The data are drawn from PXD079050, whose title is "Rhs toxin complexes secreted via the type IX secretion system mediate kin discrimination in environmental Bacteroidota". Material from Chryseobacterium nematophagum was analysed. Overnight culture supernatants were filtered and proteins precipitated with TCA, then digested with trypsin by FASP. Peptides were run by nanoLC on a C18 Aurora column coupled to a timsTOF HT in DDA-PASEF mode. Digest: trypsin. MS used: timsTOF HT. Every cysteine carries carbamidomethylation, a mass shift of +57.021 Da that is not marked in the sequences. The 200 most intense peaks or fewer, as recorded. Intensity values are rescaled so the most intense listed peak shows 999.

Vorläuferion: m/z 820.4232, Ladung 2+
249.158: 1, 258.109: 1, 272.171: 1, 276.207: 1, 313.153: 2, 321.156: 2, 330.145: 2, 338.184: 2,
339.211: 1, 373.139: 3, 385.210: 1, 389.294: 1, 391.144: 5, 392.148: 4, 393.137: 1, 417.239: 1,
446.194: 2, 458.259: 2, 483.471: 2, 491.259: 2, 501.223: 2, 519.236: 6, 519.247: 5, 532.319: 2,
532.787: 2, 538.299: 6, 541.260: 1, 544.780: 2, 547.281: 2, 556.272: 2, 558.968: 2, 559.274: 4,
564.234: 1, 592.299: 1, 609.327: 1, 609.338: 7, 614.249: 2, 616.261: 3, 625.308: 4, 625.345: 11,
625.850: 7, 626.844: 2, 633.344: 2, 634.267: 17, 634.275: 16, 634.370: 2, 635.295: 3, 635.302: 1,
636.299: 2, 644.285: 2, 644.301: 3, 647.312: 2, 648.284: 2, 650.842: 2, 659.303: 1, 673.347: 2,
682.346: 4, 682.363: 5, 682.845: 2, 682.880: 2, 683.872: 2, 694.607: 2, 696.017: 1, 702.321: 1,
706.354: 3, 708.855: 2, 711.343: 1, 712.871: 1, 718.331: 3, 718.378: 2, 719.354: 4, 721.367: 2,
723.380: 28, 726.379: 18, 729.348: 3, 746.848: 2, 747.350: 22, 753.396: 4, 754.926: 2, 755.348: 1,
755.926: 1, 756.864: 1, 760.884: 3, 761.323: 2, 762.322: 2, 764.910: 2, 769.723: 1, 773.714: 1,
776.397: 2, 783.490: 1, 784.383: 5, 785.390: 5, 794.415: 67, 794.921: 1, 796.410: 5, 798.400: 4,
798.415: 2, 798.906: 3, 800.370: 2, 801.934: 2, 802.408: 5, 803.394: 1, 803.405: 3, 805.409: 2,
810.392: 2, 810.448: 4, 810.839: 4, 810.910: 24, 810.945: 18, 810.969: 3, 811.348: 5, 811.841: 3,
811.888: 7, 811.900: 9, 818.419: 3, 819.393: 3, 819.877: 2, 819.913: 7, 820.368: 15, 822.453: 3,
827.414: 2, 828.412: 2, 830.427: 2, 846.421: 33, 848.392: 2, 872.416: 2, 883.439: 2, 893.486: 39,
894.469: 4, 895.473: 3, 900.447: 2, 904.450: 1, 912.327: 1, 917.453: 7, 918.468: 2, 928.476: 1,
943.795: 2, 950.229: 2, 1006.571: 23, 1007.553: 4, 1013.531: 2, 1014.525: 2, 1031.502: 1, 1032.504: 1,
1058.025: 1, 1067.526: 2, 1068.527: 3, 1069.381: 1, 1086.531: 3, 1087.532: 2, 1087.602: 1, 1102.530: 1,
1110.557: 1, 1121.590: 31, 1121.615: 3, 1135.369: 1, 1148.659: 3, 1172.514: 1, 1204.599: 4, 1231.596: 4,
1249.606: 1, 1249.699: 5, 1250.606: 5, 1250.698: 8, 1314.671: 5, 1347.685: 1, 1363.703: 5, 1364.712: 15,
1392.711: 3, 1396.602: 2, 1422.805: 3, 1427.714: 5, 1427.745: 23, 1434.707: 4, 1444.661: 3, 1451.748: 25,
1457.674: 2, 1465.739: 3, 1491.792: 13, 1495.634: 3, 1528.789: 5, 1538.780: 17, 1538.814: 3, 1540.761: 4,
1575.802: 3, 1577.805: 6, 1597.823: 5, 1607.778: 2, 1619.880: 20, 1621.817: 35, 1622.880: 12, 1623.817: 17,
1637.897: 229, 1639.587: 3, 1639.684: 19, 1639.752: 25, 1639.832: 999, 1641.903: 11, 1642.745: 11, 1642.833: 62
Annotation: 338.184 is y2, 538.299 is y4, 609.338 is y5, 723.380 is y6, 794.415 is y7, 893.486 is y8, 1006.571 is y9, 1121.590 is y10, 1249.699 is y11, 625.345 is y11++, 1364.712 is y12, 1451.748 is y13, 726.379 is y13++, 1538.780 is y14, 391.144 is b4, 519.236 is b5, 634.267 is b6, 747.350 is b7, 846.421 is b8, 917.453 is b9, 1031.502 is b10, 1102.530 is b11, 321.156 is y2-NH3, 706.354 is y6-NH3, 776.397 is y7-H2O, 1347.685 is y12-NH3, 1434.707 is y13-NH3, 760.884 is y14-H2O++, 258.109 is b3-H2O, 373.139 is b4-H2O, 616.261 is b6-H2O, 729.348 is b7-H2O, 828.412 is b8-H2O, 719.354 is a7, 811.900 is precursor-NH3++, 1639.832 is precursor, 625.850 is y11++ M+1, 1032.504 is b10 M+1
Possible sequences:
* TSSDKDLVANASIYR [almost certain]
Molecular formula: C69H114N20O26
Share of listed intensity explained: 61%
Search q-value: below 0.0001
From protein: Outer membrane protein assembly factor BamD (bamD, A0A3M7TGE9)
Location: 637-651
Observed mass: 1638.832 Da
Order not shown by the fragments: S12-I13, Y14-R15